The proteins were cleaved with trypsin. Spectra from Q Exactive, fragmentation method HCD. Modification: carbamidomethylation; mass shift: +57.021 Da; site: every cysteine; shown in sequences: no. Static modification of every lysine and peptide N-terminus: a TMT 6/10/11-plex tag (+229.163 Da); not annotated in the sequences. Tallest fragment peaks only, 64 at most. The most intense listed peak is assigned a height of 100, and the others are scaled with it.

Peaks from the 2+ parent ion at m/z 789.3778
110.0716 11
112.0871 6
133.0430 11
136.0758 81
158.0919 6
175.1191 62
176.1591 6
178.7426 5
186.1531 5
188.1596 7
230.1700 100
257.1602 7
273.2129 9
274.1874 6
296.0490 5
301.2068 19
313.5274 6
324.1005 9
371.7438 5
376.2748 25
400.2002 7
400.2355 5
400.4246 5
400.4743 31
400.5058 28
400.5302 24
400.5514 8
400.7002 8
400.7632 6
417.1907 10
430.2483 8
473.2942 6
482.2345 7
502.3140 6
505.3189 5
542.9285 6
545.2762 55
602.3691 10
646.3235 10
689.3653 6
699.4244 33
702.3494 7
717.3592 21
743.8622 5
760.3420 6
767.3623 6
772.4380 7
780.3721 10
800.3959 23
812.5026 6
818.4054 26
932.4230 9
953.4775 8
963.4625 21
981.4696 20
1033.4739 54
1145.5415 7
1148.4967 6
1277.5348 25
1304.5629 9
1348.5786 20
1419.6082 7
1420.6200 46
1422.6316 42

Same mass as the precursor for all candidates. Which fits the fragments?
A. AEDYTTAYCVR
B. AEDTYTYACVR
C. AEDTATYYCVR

Pick C, AEDTATYYCVR.

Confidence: secure
Assigned peaks: 112.0871 imm(R-NH3) | 133.0430 imm(C(cam)) | 136.0758 imm(Y) | 158.0919 y1-NH3 | 175.1191 y1 | 230.1700 intact tag | 257.1602 y2-NH3 | 273.2129 a1 | 274.1874 y2 | 301.2068 b1 | 324.1005 int YC | 417.1907 y3-NH3 | 430.2483 b2 | 545.2762 b3 | 646.3235 b4 | 689.3653 a5 | 717.3592 b5 | 760.3420 y5 | 780.3721 prec-H2O²⁺ | 800.3959 b6-H2O | 818.4054 b6 | 932.4230 y7 | 953.4775 a7 | 963.4625 b7-H2O | 981.4696 b7 | 1033.4739 y8 | 1148.4967 y9 | 1277.5348 y10 | 1304.5629 b9